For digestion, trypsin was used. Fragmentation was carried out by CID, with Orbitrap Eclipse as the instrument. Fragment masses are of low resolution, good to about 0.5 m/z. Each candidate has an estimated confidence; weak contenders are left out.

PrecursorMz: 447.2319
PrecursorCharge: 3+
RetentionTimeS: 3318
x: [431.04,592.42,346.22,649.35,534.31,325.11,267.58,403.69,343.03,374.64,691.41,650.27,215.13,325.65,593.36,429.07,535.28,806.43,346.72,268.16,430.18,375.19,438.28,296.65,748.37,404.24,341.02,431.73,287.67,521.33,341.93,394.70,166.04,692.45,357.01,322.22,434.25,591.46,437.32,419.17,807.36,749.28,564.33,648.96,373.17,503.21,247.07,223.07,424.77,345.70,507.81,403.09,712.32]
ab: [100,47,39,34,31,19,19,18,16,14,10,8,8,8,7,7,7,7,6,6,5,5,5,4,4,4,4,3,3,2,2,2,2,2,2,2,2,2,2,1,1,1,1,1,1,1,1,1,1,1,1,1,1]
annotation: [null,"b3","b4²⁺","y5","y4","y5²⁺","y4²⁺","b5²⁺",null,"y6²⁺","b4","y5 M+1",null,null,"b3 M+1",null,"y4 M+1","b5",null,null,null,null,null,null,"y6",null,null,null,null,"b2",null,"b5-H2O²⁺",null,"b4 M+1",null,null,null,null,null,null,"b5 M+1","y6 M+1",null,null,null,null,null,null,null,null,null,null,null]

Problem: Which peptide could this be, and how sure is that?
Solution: (+304.21)-ESAVDPDFR [99%]

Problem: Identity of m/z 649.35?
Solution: m/z 649.35 corresponds to y5, i.e. the last 5 residues (DPDFR), charge 1+.